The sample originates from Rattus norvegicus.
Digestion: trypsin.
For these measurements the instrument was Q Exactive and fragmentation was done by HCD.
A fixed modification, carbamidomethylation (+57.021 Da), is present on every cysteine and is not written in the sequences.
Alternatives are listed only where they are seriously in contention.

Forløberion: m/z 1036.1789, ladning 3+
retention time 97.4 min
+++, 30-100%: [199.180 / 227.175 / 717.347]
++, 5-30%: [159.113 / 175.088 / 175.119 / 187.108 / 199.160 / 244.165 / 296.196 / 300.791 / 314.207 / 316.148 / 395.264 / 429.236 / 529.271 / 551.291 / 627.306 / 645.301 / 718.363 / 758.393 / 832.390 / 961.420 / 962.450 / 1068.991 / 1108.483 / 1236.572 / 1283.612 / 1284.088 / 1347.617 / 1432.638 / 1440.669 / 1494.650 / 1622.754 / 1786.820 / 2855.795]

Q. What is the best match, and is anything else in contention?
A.
- LISVETDIVVDHYKEEKFEDTSPAGER	0.99

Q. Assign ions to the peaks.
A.
a2 199.180
b2 227.175
y7 717.347
b3 314.207
b3-H2O 296.196
y25++ 1440.669
y10 1108.483
int(SV-CO) 159.113
b4-H2O 395.264
y9 961.420
y1 175.119
y23++ 1347.617
y13 1494.650
y11 1236.572
y8 832.390
y14 1622.754
y5 529.271
y18++ 1068.991
int(SV) 187.108
b7 758.393
int(SVE) 316.148

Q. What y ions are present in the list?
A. y1, y5, y7, y8, y9, y10, y11, y13, y14, y18, y23 and y25.

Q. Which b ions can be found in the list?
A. b2, b3 and b7.

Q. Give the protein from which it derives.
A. Heat shock protein 75 kDa, mitochondrial (Trap1, Q5XHZ0), residues 549 to 575.

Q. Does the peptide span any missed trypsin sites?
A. Cleavage did not occur after K14 and K17; the total is 2.